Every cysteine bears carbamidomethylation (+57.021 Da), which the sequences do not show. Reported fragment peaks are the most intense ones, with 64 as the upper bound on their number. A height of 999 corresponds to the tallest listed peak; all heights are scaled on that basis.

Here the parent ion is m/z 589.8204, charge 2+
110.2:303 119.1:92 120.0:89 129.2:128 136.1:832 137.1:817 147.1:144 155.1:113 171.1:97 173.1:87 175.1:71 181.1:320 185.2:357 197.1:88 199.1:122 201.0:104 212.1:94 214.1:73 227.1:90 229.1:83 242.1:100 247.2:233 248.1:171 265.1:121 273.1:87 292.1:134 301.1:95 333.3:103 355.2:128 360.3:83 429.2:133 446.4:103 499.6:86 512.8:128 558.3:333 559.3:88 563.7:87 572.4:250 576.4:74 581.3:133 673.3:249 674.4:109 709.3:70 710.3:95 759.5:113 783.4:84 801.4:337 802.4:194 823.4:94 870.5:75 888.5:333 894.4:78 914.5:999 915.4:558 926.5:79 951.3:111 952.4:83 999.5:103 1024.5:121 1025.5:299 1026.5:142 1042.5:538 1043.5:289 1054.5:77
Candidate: K[+8.0142]QLQDEMLR[+10.0083], secure
Modifications: a heavy SILAC label on K1 and a heavy SILAC label on R9; Mass error: +1.6 ppm; Intensity explained: 43%; Observed mass: 1177.626 Da; Stretches of unproven order: M7-L8
Peak labels:
185.2 y1
247.2 b2-H2O
265.1 b2
360.3 b3-H2O
429.2 y3
558.3 y4
559.3 y4 iso1
673.3 y5
674.4 y5 iso1
801.4 y6
802.4 y6 iso1
914.5 y7
915.4 y7 iso1
1024.5 y8-H2O
1025.5 y8-NH3
1026.5 y8-NH3 iso1
1042.5 y8
1043.5 y8 iso1

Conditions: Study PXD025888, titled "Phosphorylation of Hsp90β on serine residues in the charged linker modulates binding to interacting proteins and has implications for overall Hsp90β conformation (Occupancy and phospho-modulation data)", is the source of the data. Sampled organism(s): Homo sapiens. These spectra were measured on Orbitrap Fusion. The fragment scans are low resolution (about ±0.5 m/z).